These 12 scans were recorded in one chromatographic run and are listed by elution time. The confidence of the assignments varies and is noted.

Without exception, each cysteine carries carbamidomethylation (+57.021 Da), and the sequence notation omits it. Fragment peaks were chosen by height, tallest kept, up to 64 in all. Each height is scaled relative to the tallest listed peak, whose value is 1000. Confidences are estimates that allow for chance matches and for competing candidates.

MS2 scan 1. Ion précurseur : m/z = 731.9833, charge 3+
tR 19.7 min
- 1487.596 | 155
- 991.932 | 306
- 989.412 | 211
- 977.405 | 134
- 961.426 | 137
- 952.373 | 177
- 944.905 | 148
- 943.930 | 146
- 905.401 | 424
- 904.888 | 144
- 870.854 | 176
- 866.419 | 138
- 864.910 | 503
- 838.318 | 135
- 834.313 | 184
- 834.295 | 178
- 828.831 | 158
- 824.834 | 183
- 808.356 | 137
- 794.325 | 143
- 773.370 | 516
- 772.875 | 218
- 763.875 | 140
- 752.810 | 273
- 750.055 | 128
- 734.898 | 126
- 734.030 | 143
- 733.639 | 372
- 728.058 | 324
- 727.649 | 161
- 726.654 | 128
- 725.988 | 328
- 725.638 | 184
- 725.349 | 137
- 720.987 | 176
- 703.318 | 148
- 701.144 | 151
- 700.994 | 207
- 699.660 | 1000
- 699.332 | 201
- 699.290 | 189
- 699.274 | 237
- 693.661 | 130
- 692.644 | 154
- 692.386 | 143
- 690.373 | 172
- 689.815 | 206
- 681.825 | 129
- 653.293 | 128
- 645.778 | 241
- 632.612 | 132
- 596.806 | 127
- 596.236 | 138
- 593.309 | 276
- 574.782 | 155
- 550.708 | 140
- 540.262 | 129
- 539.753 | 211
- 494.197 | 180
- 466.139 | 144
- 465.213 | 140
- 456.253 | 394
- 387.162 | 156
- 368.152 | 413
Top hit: PNSS[+79.9663]PSPSPGQASETPHPRPS
Certainty: toss-up, 60%
Other possibilities: PNS[+79.9663]SPSPSPGQASETPHPRPS (long shot, 10%)
Same sequence; the site is what is uncertain.
Fragment assignments, assuming the first: 368.15 = b4-H3PO4; 456.25 = y4; 465.21 = b5-H3PO4; 466.14 = b4; 593.31 = y5; 632.61 = y18^3+; 690.37 = y6; 699.33 = parent-H3PO4^3+; 725.99 = parent-H2O^3+; 763.88 = y15-H2O^2+; 772.88 = y15^2+; 834.30 = b8; 864.91 = y17^2+; 991.93 = y19^2+; 1487.60 = b15-NH3

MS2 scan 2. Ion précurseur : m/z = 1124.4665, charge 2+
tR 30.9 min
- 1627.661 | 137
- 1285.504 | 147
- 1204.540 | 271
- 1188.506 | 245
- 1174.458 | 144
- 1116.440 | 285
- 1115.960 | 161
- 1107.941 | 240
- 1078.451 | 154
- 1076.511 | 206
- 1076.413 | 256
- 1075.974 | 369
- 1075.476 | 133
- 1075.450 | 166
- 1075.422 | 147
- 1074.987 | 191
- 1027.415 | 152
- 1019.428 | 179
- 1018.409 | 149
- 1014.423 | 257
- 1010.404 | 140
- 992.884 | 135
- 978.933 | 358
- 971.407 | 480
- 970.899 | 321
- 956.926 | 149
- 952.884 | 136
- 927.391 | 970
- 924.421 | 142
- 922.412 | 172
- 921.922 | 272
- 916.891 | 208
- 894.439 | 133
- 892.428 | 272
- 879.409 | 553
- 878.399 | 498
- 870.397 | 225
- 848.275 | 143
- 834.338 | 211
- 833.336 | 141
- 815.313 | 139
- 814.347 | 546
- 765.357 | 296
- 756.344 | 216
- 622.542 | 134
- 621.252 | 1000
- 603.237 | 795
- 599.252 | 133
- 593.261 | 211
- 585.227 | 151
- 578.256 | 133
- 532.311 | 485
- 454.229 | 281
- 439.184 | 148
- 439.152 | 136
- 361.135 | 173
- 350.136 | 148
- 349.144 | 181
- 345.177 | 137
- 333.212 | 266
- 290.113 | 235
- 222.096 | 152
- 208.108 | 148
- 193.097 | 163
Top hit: GYSSPEPDIQDS[+79.9663]SGSEAQSVK
Certainty: likely, 80%
Other possibilities: GYSSPEPDIQDSS[+79.9663]GSEAQSVK (long shot, 10%); GYSSPEPDIQDSSGS[+79.9663]EAQSVK (long shot, 5%)
Same sequence; the site is what is uncertain.
Organism: Homo sapiens
Fragment assignments, assuming the first: 193.10 = a2; 290.11 = b3-H2O; 333.21 = y3; 361.14 = SGSE internal; 439.18 = PEPD internal; 454.23 = PDIQ internal; 532.31 = y5; 603.24 = b6-H2O; 621.25 = b6; 765.36 = y15-H3PO4^2+; 814.35 = y15^2+; 815.31 = b8-H2O; 833.34 = b8; 878.40 = y17-H3PO4^2+; 892.43 = y9; 921.92 = y18-H3PO4^2+; 927.39 = y17^2+; 970.90 = y18^2+; 971.41 = y18^2+ M+1; 1014.42 = y19^2+; 1075.48 = parent-H3PO4^2+; 1115.96 = parent-NH3^2+; 1174.46 = y11; 1204.54 = y12-H3PO4; 1285.50 = y12-NH3; 1627.66 = y15

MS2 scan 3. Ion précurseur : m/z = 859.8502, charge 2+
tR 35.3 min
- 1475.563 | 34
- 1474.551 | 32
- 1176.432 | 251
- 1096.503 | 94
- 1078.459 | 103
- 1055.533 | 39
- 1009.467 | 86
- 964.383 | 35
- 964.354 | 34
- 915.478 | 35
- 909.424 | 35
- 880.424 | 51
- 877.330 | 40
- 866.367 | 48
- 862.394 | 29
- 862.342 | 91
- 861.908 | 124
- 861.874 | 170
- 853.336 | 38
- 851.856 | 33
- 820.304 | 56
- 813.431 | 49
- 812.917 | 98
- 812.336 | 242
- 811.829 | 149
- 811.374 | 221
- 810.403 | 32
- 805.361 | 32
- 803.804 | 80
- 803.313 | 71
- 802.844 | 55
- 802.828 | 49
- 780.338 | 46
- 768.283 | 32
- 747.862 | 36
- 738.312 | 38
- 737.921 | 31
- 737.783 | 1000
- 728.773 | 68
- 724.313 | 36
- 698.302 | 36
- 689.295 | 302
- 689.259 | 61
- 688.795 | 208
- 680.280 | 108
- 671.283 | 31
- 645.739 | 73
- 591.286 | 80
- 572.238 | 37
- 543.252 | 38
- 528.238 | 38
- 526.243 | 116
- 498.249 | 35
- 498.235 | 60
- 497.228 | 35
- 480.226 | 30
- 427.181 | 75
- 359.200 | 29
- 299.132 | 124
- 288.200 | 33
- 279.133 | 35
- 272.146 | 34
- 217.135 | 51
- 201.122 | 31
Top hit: LMPSNPDSGMYS[+79.9663]PSR
Certainty: very likely, 95%
Bond coverage: 9 of 14
Organism: Homo sapiens
Specificity: one end was not made by the enzyme
Residues whose order the peaks leave open: P3-S4, P6-D7, Y11-S12, P13-R15
Fragment assignments: 217.14 = a2; 299.13 = PSN internal; 359.20 = y3; 543.25 = b5; 591.29 = y5-H3PO4; 645.74 = y11^2+; 688.80 = y13-H3PO4^2+; 689.26 = y5; 689.30 = y13-H3PO4^2+ M+1; 728.77 = y13-H2O^2+; 737.78 = y13^2+; 738.31 = b7-NH3; 803.31 = y14^2+; 820.30 = y6; 866.37 = y8-H3PO4; 877.33 = y7; 964.35 = y8; 1078.46 = y10-H3PO4; 1176.43 = y10; 1474.55 = y13; 1475.56 = y13 M+1

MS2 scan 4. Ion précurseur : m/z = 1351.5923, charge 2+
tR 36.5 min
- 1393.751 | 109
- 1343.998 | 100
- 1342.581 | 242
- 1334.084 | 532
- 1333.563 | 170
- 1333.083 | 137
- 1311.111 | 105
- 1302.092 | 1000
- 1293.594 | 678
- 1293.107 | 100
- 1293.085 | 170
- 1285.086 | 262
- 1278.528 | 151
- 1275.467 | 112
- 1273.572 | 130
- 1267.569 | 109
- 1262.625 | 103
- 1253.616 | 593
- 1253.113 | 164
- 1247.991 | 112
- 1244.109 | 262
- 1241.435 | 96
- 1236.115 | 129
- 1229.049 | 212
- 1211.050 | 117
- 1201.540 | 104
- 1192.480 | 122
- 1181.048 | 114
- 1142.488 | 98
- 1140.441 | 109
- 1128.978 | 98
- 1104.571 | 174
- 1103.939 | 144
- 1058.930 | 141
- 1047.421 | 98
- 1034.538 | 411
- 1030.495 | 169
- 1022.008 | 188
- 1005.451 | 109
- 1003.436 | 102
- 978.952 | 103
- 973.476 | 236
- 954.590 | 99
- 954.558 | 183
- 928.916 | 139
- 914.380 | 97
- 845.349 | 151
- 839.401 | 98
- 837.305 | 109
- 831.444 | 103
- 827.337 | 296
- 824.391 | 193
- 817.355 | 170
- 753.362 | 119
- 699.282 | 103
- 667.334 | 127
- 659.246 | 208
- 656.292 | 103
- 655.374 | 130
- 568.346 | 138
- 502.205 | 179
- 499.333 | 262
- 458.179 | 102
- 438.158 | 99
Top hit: EDALDDSVSSSSVHAS[+79.9663]PLASS[+79.9663]PVRK selected as M+1
Certainty: likely, 80%
Fragment assignments: 499.33 = y4; 659.25 = b6; 753.36 = y6; 817.36 = a8; 824.39 = y7; 827.34 = b8-H2O; 845.35 = b8; 928.92 = y17^2+; 1030.50 = y20-H3PO4^2+; 1034.54 = y9; 1201.54 = y10; 1229.05 = y23^2+; 1302.09 = parent-H3PO4^2+; 1342.58 = parent-NH3^2+

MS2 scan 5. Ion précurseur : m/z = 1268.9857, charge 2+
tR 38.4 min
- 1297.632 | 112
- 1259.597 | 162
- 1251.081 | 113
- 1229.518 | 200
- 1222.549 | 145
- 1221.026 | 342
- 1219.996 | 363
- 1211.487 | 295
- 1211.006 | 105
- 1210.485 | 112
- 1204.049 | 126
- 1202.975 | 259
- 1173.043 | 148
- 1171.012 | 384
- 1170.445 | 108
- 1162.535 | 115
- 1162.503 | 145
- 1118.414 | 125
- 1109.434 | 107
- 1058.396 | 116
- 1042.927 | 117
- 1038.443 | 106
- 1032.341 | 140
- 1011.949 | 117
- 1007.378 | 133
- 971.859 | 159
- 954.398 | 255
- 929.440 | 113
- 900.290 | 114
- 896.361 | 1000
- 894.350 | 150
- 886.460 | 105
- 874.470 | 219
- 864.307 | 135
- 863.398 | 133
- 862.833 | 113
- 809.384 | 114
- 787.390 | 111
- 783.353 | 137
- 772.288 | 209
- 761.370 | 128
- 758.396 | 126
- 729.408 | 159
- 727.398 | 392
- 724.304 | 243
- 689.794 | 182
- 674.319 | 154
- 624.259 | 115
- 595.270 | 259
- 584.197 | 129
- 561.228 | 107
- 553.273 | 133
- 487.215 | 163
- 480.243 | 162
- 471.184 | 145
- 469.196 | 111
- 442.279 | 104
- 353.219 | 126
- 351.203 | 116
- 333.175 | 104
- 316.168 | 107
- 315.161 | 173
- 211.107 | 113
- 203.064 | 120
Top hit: KLVEEQFS[+79.9663]S[+79.9663]SSEEGDEDFEGK selected as M+1
Certainty: long shot, 20%
Other possibilities: KLVEEQFS[+79.9663]SS[+79.9663]SEEGDEDFEGK selected as M+1 (long shot, 15%); KLVEEQFS[+79.9663]SSS[+79.9663]EEGDEDFEGK selected as M+1 (long shot, 15%); KLVEEQFSS[+79.9663]S[+79.9663]SEEGDEDFEGK selected as M+1 (long shot, 15%)
Same sequence; the site is what is uncertain.
Fragment assignments, assuming the first: 315.16 = y3-H2O; 333.18 = y3; 480.24 = y4; 595.27 = y5; 724.30 = y6; 727.40 = b6; 874.47 = b7; 896.36 = y8; 1007.38 = y9-H2O

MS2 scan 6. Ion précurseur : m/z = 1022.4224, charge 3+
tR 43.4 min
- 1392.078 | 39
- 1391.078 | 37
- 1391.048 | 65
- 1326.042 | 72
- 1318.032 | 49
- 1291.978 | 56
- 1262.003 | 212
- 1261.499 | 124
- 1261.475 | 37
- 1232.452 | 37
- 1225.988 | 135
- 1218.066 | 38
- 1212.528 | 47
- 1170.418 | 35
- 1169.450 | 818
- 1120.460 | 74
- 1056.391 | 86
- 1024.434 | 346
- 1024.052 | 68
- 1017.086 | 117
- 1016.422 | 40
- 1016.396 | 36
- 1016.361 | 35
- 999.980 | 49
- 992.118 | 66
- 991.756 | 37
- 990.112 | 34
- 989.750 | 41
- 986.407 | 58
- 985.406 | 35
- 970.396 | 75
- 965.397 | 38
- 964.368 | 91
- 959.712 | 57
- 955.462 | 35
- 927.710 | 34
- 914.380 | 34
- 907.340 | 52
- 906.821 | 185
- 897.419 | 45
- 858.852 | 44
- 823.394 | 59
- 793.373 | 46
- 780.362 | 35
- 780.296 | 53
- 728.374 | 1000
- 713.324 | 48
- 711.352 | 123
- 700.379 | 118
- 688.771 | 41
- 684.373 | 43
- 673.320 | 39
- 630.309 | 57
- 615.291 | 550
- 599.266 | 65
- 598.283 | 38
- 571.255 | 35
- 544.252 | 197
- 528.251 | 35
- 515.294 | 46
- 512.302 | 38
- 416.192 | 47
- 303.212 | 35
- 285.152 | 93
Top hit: GVQMQAIPEDAIPEES[+79.9663]GDEDEDDPDKR
Certainty: very likely, 90%
Bond coverage: 10 of 26
Organism: Homo sapiens
Specificity: one end was not made by the enzyme
Residues whose order the peaks leave open: G1-Q3, P8-E9, D10-I12, P13-D22, P24-D25, K26-R27
Fragment assignments: 285.15 = b3; 303.21 = y2; 416.19 = b4; 515.29 = y4; 544.25 = b5; 615.29 = b6; 630.31 = y5; 700.38 = a7; 711.35 = b7-NH3; 728.37 = b7; 906.82 = y15^2+; 914.38 = y16-H3PO4^2+; 989.75 = parent-H3PO4^3+; 1016.42 = parent-H2O^3+; 1056.39 = y18^2+; 1120.46 = y20-H3PO4^2+; 1169.45 = y20^2+; 1212.53 = y22-H3PO4^2+; 1225.99 = y21^2+; 1261.50 = y22^2+; 1262.00 = y22^2+ M+1; 1391.05 = y24^2+

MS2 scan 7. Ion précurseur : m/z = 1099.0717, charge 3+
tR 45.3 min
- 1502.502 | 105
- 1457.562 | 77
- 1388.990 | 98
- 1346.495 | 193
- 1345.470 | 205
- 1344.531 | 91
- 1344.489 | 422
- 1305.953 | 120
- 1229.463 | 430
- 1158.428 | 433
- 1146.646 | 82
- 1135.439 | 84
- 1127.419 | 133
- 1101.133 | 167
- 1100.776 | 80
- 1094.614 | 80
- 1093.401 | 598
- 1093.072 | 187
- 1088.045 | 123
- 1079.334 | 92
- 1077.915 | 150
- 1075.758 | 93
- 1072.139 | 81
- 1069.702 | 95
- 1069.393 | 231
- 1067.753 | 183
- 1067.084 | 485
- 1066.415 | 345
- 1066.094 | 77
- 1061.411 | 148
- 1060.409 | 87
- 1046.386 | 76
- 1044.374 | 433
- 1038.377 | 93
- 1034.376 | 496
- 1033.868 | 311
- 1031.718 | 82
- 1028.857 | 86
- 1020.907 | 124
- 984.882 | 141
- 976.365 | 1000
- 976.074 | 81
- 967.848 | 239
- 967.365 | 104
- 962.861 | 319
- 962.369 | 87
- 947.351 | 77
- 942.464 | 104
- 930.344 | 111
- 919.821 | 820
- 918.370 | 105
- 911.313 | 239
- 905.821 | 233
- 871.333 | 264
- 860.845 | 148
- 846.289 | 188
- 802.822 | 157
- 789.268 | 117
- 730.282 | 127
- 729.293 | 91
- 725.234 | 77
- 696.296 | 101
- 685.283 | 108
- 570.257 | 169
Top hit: SQLDDHPES[+79.9663]DDEENFIDANDDEDM[+15.9949]EKF
Certainty: likely, 70%
Other possibilities: S[+79.9663]QLDDHPESDDEENFIDANDDEDM[+15.9949]EKF (long shot, 20%)
Same sequence; the site is what is uncertain.
Organism: Homo sapiens
Fragment assignments, assuming the first: 570.26 = y4; 685.28 = y5; 696.30 = b6; 729.29 = y12^2+; 789.27 = b13^2+; 802.82 = y13^2+; 846.29 = b14^2+; 911.31 = b15-NH3^2+; 919.82 = b15^2+; 967.37 = b16-H2O^2+; 967.85 = b16-NH3^2+; 976.37 = b16^2+; 984.88 = b17-H3PO4^2+; 1033.87 = b17^2+; 1034.38 = b17^2+ M+1; 1044.37 = y8; 1046.39 = y17^2+; 1060.41 = b18-H2O^2+; 1066.42 = parent-H3PO4^3+; 1069.39 = b18^2+; 1093.07 = parent-H2O^3+; 1093.40 = parent-NH3^3+; 1158.43 = y9; 1229.46 = y10; 1305.95 = b22^2+; 1344.49 = y11; 1457.56 = y12

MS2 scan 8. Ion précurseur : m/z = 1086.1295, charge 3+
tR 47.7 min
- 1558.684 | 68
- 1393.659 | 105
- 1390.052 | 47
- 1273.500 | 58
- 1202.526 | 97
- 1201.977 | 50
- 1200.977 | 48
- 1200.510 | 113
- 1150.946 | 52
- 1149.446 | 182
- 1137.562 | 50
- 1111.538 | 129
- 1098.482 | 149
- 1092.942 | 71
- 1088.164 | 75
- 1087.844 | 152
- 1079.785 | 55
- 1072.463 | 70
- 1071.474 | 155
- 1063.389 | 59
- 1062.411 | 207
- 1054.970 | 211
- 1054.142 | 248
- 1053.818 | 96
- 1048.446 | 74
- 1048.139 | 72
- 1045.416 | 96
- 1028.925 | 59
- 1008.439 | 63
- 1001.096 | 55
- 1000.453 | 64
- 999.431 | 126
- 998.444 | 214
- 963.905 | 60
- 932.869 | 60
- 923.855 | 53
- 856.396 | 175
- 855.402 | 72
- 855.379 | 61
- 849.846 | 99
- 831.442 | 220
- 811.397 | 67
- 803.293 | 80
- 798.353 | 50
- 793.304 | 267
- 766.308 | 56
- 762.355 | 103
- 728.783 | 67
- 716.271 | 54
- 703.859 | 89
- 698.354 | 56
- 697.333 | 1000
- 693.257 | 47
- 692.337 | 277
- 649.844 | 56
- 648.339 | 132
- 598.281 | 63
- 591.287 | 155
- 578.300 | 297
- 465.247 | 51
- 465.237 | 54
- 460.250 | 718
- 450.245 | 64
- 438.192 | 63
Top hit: THAVSVSETDDY[+79.9663]AEIIDEEDTYTMPSTR selected as M+1
Certainty: likely, 65%
Other possibilities: T[+79.9663]HAVSVSETDDYAEIIDEEDTYTMPSTR selected as M+1 (long shot, 5%); THAVS[+79.9663]VSETDDYAEIIDEEDTYTMPSTR selected as M+1 (long shot, 5%); THAVSVSET[+79.9663]DDYAEIIDEEDTYTMPSTR selected as M+1 (long shot, 5%)
Same sequence; the site is what is uncertain.
Organism: Homo sapiens
Fragment assignments, assuming the first: 460.25 = y4; 591.29 = y5; 692.34 = y6; 693.26 = b12^2+; 728.78 = b13^2+; 793.30 = b14^2+; 811.40 = b8; 849.85 = b15^2+; 855.40 = y7; 963.91 = b17^2+; 1071.47 = y9; 1079.79 = parent-H2O^3+; 1092.94 = b19^2+; 1200.51 = y10; 1200.98 = b21^2+; 1273.50 = b22-H2O^2+

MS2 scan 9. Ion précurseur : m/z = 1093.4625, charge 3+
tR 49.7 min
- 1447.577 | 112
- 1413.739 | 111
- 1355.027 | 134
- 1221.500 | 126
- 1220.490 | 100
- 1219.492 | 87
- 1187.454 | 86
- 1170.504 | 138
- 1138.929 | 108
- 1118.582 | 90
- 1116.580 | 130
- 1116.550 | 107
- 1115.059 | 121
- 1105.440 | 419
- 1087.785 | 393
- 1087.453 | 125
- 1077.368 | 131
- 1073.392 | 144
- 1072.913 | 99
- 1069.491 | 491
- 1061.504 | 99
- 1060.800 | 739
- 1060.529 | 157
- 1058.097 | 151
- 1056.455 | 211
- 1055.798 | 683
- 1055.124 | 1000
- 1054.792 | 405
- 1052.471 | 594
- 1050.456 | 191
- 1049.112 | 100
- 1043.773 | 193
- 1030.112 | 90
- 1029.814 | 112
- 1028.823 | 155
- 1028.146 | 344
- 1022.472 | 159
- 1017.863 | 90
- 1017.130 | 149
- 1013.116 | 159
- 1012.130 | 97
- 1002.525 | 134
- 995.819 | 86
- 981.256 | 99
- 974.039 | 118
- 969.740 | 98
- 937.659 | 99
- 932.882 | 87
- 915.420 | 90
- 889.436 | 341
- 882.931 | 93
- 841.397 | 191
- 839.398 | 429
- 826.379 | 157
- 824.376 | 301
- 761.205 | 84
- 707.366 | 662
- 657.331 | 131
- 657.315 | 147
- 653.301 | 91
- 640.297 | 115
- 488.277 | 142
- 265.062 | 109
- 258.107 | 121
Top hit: QEKPSSPSPMPSS[+79.9663]T[+79.9663]PS[+79.9663]PSLNLGNTEEAIR
Certainty: toss-up, 40%
Other possibilities: QEKPSSPSPMPS[+79.9663]ST[+79.9663]PS[+79.9663]PSLNLGNTEEAIR (long shot, 20%); QEKPSSPSPMPS[+79.9663]S[+79.9663]TPS[+79.9663]PSLNLGNTEEAIR (long shot, 15%); QEKPSSPSPMPS[+79.9663]S[+79.9663]T[+79.9663]PSPSLNLGNTEEAIR (long shot, 5%)
Same sequence; the site is what is uncertain.
Organism: Homo sapiens
Fragment assignments, assuming the first: 258.11 = b2; 488.28 = y4; 640.30 = b6-NH3; 657.32 = b6; 707.37 = y13^2+; 824.38 = b8-NH3; 839.40 = y15^2+; 841.40 = b8; 889.44 = y8; 932.88 = b17-H3PO4^2+; 1002.53 = y9; 1052.47 = b10-NH3; 1056.46 = y19-H3PO4^2+; 1060.80 = parent-H3PO4^3+; 1069.49 = b10; 1072.91 = b19-H2O^2+; 1073.39 = b19-NH3^2+; 1087.45 = parent-H2O^3+; 1087.79 = parent-NH3^3+; 1105.44 = y19^2+; 1116.55 = y10; 1138.93 = b20^2+; 1170.50 = y21-H3PO4^2+; 1219.49 = y21^2+; 1355.03 = y24^2+; 1413.74 = y13

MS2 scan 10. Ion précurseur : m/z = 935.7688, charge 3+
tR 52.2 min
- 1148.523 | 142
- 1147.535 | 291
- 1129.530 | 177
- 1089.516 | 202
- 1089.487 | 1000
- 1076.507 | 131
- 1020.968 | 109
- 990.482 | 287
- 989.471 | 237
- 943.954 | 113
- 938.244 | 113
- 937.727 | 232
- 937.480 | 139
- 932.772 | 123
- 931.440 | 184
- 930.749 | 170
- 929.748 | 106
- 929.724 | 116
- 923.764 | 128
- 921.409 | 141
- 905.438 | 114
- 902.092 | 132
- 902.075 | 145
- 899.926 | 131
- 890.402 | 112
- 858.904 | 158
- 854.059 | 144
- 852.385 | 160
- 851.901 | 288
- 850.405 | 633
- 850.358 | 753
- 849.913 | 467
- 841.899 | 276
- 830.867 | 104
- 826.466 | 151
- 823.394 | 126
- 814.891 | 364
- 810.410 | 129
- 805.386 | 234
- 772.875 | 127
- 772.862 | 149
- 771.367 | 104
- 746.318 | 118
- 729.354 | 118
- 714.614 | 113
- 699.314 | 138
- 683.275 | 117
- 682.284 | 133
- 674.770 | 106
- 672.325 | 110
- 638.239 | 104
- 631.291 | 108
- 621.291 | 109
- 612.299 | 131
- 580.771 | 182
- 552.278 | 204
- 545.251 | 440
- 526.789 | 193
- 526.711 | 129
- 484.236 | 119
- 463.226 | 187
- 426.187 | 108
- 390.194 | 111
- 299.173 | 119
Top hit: PISADQMFVSAPVNSTAPAAPAPSSS[+79.9663]PK
Certainty: toss-up, 60%
Other possibilities: PISADQMFVSAPVNSTAPAAPAPSS[+79.9663]SPK (long shot, 15%); PISADQMFVSAPVNSTAPAAPAPS[+79.9663]SSPK (long shot, 15%)
Same sequence; the site is what is uncertain.
Organism: Homo sapiens
Fragment assignments, assuming the first: 484.24 = b5; 545.25 = y11^2+; 580.77 = y12^2+; 612.30 = b6; 631.29 = y13^2+; 682.28 = y6; 772.86 = y16-NH3^2+; 850.36 = y8; 890.40 = b8; 899.93 = y19-H2O^2+; 921.41 = y9; 989.47 = b9; 990.48 = b9 M+1; 1076.51 = b10; 1089.49 = y11; 1129.53 = b11-H2O; 1147.54 = b11

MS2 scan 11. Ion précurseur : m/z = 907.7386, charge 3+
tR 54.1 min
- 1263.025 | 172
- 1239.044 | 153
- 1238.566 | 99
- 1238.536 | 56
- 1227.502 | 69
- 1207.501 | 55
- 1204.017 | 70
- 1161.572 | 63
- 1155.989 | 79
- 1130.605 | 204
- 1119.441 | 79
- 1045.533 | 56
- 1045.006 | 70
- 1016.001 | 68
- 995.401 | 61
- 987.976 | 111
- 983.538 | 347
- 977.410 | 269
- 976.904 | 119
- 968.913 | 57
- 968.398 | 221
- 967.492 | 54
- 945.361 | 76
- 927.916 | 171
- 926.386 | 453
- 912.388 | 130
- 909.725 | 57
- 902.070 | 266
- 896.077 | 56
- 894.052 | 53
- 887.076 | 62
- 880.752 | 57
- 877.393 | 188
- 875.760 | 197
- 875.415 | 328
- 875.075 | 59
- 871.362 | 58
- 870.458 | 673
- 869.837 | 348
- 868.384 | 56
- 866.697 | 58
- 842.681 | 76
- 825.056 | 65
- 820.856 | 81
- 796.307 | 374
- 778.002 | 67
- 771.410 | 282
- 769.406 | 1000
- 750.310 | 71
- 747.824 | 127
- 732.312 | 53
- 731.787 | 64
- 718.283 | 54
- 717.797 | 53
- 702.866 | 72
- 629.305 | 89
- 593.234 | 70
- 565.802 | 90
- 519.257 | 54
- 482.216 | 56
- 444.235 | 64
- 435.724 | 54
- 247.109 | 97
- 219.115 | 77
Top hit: M[+15.9949]VGS[+79.9663]YGPRPEEYEFLTPVEEAPK
Certainty: very likely, 85%
Bond coverage: 9 of 22
Organism: Homo sapiens
Specificity: one end was not made by the enzyme
Residues whose order the peaks leave open: M1-V2, G3-G6, R8-Y12, P17-E20, A21-K23
Fragment assignments: 219.12 = a2; 247.11 = b2; 435.72 = y8^2+; 565.80 = y10^2+; 593.23 = b6-H3PO4; 702.87 = y12-H2O^2+; 731.79 = b12^2+; 769.41 = y7; 796.31 = b13^2+; 820.86 = b14-H3PO4^2+; 869.84 = b14^2+; 870.46 = y8; 875.08 = parent-H3PO4^3+; 877.39 = b15-H3PO4^2+; 902.07 = parent-NH3^3+; 926.39 = b15^2+; 927.92 = b16-H3PO4^2+; 967.49 = y16^2+; 968.40 = b16-NH3^2+; 976.90 = b16^2+; 977.41 = b16^2+ M+1; 983.54 = y9; 1016.00 = y17^2+; 1130.61 = y10; 1204.02 = b20^2+

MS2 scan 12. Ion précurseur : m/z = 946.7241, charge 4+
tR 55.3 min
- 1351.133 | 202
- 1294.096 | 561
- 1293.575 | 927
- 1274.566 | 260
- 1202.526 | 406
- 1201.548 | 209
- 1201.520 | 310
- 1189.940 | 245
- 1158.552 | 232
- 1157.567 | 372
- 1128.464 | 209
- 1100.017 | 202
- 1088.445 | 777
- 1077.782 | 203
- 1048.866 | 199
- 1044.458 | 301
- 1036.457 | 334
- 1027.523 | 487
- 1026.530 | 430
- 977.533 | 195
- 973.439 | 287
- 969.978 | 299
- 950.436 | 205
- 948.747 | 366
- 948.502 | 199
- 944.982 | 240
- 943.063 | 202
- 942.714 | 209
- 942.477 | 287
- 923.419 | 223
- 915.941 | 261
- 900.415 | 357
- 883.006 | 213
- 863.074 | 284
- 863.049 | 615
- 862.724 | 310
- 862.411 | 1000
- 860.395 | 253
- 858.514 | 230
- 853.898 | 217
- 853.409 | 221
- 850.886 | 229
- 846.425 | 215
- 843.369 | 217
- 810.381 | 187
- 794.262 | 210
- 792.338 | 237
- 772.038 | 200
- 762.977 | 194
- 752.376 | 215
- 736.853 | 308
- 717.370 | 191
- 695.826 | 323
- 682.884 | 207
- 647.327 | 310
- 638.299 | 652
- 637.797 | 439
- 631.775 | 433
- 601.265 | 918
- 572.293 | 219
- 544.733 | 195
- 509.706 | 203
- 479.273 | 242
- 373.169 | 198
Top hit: unidentified

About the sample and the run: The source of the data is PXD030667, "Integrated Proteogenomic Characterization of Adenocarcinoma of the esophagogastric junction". Species of origin: Homo sapiens. enzyme=trypsin. Instrument = autoflex.